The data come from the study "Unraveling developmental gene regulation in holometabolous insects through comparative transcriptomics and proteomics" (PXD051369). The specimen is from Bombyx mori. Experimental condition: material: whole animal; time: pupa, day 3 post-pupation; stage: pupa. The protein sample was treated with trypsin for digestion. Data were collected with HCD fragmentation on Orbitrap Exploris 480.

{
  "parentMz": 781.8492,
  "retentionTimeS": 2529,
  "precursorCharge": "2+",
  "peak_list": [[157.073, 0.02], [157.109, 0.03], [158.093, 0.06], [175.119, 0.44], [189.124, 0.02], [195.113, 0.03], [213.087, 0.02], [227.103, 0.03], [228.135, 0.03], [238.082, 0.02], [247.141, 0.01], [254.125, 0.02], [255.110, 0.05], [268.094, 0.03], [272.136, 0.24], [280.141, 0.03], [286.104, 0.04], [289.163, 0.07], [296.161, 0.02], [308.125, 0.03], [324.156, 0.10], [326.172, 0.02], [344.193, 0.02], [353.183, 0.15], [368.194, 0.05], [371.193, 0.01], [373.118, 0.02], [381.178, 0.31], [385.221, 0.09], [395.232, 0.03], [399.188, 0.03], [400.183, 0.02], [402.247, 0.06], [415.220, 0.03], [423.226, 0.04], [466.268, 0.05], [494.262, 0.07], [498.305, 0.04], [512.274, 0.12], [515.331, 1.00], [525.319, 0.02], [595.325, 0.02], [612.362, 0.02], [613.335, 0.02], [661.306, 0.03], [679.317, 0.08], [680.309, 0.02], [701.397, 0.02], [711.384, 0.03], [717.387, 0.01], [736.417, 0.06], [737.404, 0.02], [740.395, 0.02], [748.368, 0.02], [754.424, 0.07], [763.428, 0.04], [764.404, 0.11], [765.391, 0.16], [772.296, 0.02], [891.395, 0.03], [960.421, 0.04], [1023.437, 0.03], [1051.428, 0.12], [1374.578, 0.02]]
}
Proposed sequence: AAHPSSQPDC[+57.0215]PPEVA
How sure: 90%
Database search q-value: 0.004 | Source protein: Glutathione S-transferase 4 (692997, Q2I0J4) | Species: Bombyx mori | Neutral mass: 1561.684 Da
Assigned peaks:
y2: 189.124
b3: 280.141
y4: 415.220
y5-H2O: 494.262
y5: 512.274
b7-H2O: 661.306
b7: 679.317
b9: 891.395
a10: 1023.437
b10: 1051.428
b13: 1374.578